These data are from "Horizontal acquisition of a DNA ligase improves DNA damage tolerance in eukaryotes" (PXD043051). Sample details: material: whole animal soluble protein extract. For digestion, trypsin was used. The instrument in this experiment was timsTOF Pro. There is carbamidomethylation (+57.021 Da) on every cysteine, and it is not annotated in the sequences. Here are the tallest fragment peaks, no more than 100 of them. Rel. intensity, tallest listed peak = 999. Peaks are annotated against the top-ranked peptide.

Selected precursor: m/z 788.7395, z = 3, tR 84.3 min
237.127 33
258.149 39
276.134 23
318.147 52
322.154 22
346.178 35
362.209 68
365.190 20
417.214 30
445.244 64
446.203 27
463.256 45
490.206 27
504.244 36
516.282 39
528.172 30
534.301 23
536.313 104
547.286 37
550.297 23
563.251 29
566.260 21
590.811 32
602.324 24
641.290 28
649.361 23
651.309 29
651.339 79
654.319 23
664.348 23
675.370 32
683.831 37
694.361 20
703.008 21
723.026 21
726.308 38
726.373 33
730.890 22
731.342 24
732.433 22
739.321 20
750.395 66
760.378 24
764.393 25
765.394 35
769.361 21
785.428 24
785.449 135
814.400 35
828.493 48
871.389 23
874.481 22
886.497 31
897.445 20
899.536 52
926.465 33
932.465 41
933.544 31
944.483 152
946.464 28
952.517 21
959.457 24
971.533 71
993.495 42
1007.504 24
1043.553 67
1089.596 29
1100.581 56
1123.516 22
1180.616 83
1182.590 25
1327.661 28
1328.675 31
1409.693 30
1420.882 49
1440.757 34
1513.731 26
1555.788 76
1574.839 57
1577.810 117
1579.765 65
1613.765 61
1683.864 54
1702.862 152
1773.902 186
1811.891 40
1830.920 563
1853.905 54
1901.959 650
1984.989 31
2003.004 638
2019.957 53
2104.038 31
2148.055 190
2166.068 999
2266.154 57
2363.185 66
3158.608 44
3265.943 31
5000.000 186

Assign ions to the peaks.
2166.068: y19
1901.959: y17
2003.004: y18
1830.920: y16
2148.055: y19-H2O
1773.902: y15
1702.862: y14
944.483: y8
536.313: y4
1180.616: y10
651.339: y5
1555.788: y13
362.209: b3
1043.553: y9
750.395: y6
445.244: b4-H2O
463.256: b4
993.495: y18-NH3++
258.149: y2-H2O
516.282: b5-H2O
1440.757: y12
926.465: y8-H2O
590.811: y10++
1984.989: y18-H2O
276.134: internal GAF
534.301: b5
664.348: y11++

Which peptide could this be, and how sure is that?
{"VVYTAGAFDLFHVGHVDFLEK": "99%"}

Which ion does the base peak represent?
m/z 2166.068 is assigned as y19, that is, the last 19 residues (YTAGAFDLFHVGHVDFLEK), charge 1+.

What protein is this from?
ethanolamine-phosphate cytidylyltransferase (EDS130_LOCUS27558, A0A814ZHH5, Adineta ricciae), residues 211 to 231; the same sequence is also encoded elsewhere (other genes: 7).

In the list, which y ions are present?
y4, y5, y6, y8, y9, y10, y11, y12, y13, y14, y15, y16, y17, y18 and y19.

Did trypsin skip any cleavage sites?
No.